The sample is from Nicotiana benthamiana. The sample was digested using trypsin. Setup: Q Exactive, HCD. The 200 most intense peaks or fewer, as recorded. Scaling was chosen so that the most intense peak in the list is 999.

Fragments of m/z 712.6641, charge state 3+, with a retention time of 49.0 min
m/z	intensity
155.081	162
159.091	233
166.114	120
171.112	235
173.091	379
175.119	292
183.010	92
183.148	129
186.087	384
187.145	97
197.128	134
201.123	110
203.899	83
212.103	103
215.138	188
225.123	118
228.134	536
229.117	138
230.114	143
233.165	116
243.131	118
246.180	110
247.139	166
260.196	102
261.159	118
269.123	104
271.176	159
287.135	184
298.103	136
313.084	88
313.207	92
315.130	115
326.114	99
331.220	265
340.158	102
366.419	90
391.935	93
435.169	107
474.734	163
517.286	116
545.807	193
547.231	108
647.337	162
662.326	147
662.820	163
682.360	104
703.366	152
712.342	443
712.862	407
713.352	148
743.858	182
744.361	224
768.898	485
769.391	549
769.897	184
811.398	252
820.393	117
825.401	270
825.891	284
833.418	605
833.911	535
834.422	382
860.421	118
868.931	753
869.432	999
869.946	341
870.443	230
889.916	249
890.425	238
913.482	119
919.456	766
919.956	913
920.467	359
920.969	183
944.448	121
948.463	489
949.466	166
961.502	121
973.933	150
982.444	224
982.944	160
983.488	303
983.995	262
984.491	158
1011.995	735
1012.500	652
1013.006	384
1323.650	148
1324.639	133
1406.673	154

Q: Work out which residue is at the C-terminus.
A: K, lysine.

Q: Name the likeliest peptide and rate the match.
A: ATGQEYYDFLHEFMSAVK
Posterior probability: 99%

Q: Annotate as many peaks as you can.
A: b2-H2O = 155.081 | b2 = 173.091 | b3-H2O = 212.103 | b3 = 230.114 | y2 = 246.180 | internal TGQ-H2O = 269.123 | internal TGQ = 287.135 | internal GQE = 315.130 | b4-H2O = 340.158 | y8++ = 474.734 | y5-H2O = 517.286 | y11++ = 662.326 | y6 = 682.360 | y12++ = 743.858 | y12++ 13C = 744.361 | y7 = 811.398 | y13++ = 825.401 | y14++ = 889.916 | y14++ 13C = 890.425 | y8 = 948.463 | y8 13C = 949.466 | y16-NH3++ = 973.933 | y16++ = 982.444 | y16++ 13C = 982.944 | y11 = 1323.650

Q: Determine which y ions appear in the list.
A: y2, y6, y7, y8, y11, y12, y13, y14 and y16.